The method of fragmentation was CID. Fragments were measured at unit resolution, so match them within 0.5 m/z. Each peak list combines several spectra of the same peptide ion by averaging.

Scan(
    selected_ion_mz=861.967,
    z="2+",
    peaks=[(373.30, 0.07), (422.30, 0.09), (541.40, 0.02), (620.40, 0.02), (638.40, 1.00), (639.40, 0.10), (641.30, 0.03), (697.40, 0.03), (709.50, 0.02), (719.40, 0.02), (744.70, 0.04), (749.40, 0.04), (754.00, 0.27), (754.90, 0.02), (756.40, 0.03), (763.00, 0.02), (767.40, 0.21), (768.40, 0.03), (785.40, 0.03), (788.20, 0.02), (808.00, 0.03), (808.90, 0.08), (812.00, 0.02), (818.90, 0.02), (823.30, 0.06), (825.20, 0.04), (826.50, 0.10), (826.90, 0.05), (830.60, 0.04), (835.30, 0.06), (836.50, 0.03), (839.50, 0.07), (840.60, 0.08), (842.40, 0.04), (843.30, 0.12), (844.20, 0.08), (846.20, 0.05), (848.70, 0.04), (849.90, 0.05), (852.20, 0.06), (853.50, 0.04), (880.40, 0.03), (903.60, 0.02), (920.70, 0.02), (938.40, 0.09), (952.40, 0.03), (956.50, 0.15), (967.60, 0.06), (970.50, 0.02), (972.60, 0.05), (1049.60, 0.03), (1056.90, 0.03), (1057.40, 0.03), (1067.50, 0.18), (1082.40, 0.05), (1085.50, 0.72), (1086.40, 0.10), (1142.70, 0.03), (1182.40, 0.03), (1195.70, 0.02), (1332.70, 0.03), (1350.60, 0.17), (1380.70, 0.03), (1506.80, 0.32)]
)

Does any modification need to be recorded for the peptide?
None to report.

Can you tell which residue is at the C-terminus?
T, threonine.

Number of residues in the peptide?
Number of residues: 16.

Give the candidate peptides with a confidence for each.
TLLEAIDSIEPPARPT
Confidence: very strong

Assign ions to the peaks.
ion	m/z
y3	373.30
y5	541.40
y6-H2O	620.40
y6	638.40
y6 isotope	639.40
b6	641.30
y7-H2O	749.40
b14 2+	754.00
b7	756.40
y7	767.40
y7 isotope	768.40
b8	843.30
y8	880.40
b9-H2O	938.40
b9	956.50
y9	967.60
b10-H2O	1067.50
y10	1082.40
b10	1085.50
b10 isotope	1086.40
y11	1195.70
b13-H2O	1332.70
b13	1350.60
b14	1506.80

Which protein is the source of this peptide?
Elongation factor 1-alpha-A (tef101, P0CT53), residues 225 to 240; it is shared, with other genes numbering 2.